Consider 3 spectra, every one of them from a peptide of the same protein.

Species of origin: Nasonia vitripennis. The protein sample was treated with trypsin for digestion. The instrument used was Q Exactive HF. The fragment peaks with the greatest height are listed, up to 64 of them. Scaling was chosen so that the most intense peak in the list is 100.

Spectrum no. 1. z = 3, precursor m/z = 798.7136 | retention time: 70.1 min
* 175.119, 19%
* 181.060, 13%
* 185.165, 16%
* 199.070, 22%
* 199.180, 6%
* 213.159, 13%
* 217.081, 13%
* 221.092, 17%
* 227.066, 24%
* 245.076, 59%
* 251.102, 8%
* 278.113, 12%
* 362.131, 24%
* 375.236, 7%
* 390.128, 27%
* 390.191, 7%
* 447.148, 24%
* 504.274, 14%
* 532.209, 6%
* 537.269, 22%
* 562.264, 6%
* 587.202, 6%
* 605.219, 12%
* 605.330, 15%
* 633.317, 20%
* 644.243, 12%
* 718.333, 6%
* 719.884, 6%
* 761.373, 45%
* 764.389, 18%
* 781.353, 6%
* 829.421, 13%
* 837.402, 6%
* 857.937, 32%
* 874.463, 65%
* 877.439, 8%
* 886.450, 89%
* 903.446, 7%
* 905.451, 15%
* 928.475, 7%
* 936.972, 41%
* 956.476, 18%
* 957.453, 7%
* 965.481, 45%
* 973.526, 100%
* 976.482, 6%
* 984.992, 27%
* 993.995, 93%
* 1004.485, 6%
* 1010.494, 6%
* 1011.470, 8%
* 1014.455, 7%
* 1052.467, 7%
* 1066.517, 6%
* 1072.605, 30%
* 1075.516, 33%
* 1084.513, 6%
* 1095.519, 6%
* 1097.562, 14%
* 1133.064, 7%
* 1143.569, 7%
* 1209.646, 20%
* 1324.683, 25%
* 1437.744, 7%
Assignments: y1 175.119 | y3 375.236 | y4 504.274 | y5 633.317 | y6 761.373 | y7 874.463 | y8 973.526 | y9 1072.605 | y10 1209.646 | y10²⁺ 605.330 | y11 1324.683 | y12 1437.744 | y14²⁺ 829.421 | y15²⁺ 857.937 | y16²⁺ 886.450 | y17²⁺ 936.972 | y18²⁺ 965.481 | y19²⁺ 993.995 | y20²⁺ 1075.516 | b2 245.076 | y16-H2O²⁺ 877.439 | y18-H2O²⁺ 956.476 | y19-H2O²⁺ 984.992 | y20-H2O²⁺ 1066.517 | b2-H2O 227.066 | b3-H2O 390.128 | b4-H2O 447.148 | b6-H2O 605.219 | a2 217.081 | int VI-CO 185.165 | int VI 213.159 | int YG 221.092 | int YGG 278.113
Assignment: EDYGGTGGGYLDHVVIQEELSR
Certainty: 0.99

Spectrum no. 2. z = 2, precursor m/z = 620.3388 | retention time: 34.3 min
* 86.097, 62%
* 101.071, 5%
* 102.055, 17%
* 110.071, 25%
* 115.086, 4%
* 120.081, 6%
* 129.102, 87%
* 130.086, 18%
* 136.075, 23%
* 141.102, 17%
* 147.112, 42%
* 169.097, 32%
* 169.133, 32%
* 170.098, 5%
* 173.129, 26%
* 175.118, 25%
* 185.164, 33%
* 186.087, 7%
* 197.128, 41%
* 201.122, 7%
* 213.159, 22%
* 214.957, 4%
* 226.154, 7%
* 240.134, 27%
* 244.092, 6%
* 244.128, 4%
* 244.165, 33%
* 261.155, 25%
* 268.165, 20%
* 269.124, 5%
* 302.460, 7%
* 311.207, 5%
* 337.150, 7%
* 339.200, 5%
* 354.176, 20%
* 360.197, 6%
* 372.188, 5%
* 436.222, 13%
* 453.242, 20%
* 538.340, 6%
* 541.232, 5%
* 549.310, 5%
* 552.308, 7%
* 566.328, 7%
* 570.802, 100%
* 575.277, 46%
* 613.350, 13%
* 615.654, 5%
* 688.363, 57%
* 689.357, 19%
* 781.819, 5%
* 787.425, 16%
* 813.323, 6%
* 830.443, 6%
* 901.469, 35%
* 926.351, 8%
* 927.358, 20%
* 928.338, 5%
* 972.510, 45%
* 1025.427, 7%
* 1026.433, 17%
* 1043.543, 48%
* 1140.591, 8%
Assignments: y1 147.112 | y2 261.155 | y5 575.277 | y6 688.363 | y7 787.425 | y8 901.469 | y9 972.510 | y10 1043.543 | y11 1140.591 | y11²⁺ 570.802 | b2 197.128 | b3 268.165 | b4 339.200 | b5 453.242 | b6 552.308 | y1-H2O 129.102 | y1-NH3 130.086 | y2-NH3 244.128 | y3-H2O 372.188 | b5-NH3 436.222 | a2 169.133 | a4 311.207 | int PA-CO 141.102 | int PA 169.097 | int VL-CO 185.164 | int AN 186.087 | int VL 213.159 | int PAA 240.134 | int EN 244.092 | int PAAN 354.176 | int PAANVL 566.328 | immonium L/I 86.097 | immonium Q 101.071 | immonium E 102.055 | int PA M+1 170.098
Assignment: VPAANVLGQENK
Certainty: 0.99

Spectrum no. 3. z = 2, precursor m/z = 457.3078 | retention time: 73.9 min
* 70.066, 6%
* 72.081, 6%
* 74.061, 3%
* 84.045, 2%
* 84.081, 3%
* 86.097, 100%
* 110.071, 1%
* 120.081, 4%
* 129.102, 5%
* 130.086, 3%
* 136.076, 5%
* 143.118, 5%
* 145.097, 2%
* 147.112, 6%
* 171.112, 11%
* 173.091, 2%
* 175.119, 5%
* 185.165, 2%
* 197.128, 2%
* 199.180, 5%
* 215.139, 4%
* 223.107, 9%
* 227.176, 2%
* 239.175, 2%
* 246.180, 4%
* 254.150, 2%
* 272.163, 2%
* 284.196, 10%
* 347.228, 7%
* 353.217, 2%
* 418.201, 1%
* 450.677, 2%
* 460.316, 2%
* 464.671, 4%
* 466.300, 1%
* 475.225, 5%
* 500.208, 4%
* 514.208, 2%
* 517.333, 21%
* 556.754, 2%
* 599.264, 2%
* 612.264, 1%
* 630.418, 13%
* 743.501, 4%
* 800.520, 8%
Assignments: y1 147.112 | y2 246.180 | y3 347.228 | y4 460.316 | y5 517.333 | y6 630.418 | y7 743.501 | y8 800.520 | b2 171.112 | b3 284.196 | y1-H2O 129.102 | y1-NH3 130.086 | a2 143.118 | int IT-H2O 197.128 | int LL-CO 199.180 | int IT 215.139 | int LL 227.176 | immonium V 72.081 | immonium T 74.061 | immonium K-NH3 84.081 | immonium L/I 86.097
Assignment: LGLLGITVK
Certainty: 0.99

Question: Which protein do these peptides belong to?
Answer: Isovaleryl-CoA dehydrogenase, mitochondrial (100123480, A0A7M7GC17).

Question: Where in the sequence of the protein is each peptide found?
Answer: LGLLGITVK (87-95), EDYGGTGGGYLDHVVIQEELSR (96-117), VPAANVLGQENK (260-271).

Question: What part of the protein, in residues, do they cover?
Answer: 43 of 423 residues (10%).